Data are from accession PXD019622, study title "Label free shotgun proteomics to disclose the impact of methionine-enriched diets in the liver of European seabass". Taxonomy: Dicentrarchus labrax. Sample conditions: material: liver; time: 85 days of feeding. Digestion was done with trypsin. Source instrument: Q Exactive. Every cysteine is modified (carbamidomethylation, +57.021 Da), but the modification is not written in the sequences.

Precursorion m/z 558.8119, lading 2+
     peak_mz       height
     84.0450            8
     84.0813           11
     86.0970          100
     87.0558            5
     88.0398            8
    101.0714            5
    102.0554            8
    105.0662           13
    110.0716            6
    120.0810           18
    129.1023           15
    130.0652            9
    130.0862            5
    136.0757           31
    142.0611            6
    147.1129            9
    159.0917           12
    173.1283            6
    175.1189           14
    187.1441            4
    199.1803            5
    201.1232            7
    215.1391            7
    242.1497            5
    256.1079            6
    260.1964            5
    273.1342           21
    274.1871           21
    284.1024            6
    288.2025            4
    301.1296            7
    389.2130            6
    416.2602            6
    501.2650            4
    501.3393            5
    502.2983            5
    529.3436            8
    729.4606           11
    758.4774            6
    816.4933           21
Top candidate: NWSSLLQLR (0.99)
PTMs: none
Elemental formula: C50H81N15O14
Precursor mass error: +0.5 ppm
Matched intensity: 54%
Cleavages seen: 6 of 8
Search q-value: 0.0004
Neutral mass: 1115.609 Da
Ion assignments:
175.1189,y1
288.2025,y2
416.2602,y3
529.3436,y4
729.4606,y6
816.4933,y7
301.1296,b2
284.1024,b2-NH3
87.0558,a1
273.1342,a2
173.1283,internal SL-CO
201.1232,internal SL
242.1497,internal LQ
84.0450,imm. Q-NH3
86.0970,imm. L/I
101.0714,imm. Q
159.0917,imm. W